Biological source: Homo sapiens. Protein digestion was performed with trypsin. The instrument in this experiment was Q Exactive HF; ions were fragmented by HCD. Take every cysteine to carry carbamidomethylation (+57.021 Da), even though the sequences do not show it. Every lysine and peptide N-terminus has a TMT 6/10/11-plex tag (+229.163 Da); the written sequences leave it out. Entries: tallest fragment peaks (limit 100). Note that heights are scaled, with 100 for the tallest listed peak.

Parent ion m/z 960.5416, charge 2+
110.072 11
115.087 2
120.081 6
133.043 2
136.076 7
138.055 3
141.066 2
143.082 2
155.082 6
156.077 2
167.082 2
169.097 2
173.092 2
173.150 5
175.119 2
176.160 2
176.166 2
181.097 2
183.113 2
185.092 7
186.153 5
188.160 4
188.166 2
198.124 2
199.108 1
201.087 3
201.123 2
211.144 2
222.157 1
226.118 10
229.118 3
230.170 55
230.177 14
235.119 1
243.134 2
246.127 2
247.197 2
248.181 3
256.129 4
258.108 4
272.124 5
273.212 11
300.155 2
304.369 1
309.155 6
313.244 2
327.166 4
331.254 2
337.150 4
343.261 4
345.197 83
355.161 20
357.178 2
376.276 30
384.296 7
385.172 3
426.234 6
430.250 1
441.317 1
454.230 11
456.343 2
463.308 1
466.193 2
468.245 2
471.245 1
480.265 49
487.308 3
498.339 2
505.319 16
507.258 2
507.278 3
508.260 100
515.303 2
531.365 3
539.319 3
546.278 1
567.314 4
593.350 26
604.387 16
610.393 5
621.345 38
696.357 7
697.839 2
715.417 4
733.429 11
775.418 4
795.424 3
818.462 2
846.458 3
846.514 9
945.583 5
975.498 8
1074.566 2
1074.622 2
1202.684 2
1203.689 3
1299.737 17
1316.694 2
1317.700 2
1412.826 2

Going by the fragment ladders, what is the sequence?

With m/z 960.5416 and charge 2+, the precursor has a neutral mass of 1919.069 Da.

Starting from water plus a proton (19.018), the y series reads from the C-terminus:
y1 376.276: +357.258 = K(+229.16)
y2 505.319: +129.043 = E
y3 604.387: +99.068 = V
y4 733.429: +129.042 = E
y5 846.514: +113.085 = L/I
y6 945.583: +99.069 = V
y7 1074.622: +129.039 = E
y(n) 1202.684: +128.062 = perhaps Q, or A + G (order unknown)
y(n) 1299.737: +97.053 = P
y(n) 1412.826: +113.089 = L/I
How far from the last y ion to MH+? 507.25 = perhaps D + Y, or M + M(+15.99), after taking off the terminal +229.16 (order unknown)

With a proton (1.007) as the starting point, the b ladder from the N-terminus reads:
b1 345.197: +344.190 = D with the terminal +229.16
b2 508.260: +163.063 = Y
b3 621.345: +113.085 = L/I
b5 775.418: +154.073 = perhaps G + P (order unknown)
b6 846.458: +71.040 = A
b7 975.498: +129.040 = E
b8 1074.566: +99.068 = V
b10 1316.694: +242.128 = perhaps E + L/I (order unknown)
Last b -> MH+ - H2O (whole peptide): 585.37 = a stretch that the mass alone does not identify

From b 775.418, y 1202.684 and the neutral mass: 57.02 = G

The matched sequence, DYIPGAEVLEVEK, has a theoretical mass of 1919.066 Da. Caveat: nothing in these steps tells L from I.

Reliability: 99%
Assigned peaks: {"508.260": "b2", "345.197": "b1", "230.170": "whole tag", "480.265": "a2", "621.345": "b3", "376.276": "y1", "593.350": "a3", "355.161": "internal PGAE", "1299.737": "y10", "505.319": "y2", "604.387": "y3", "733.429": "y4", "454.230": "internal PGAEV", "226.118": "internal PGA", "846.514": "y5", "975.498": "b7", "136.076": "immonium Y", "155.082": "internal PG", "945.583": "y6", "775.418": "b5", "715.417": "y4-H2O", "258.108": "internal GAE", "567.314": "internal PGAEVL", "229.118": "internal EV", "201.087": "internal AE", "487.308": "y2-H2O", "846.458": "b6", "211.144": "internal IP", "300.155": "internal AEV", "1317.700": "b10 13C", "1316.694": "b10", "818.462": "a6", "1074.566": "b8", "243.134": "internal LE", "201.123": "internal EV-CO", "173.092": "internal AE-CO", "1202.684": "y9", "1074.622": "y7", "357.178": "internal GAEV", "1412.826": "y11", "471.245": "internal EVLE"}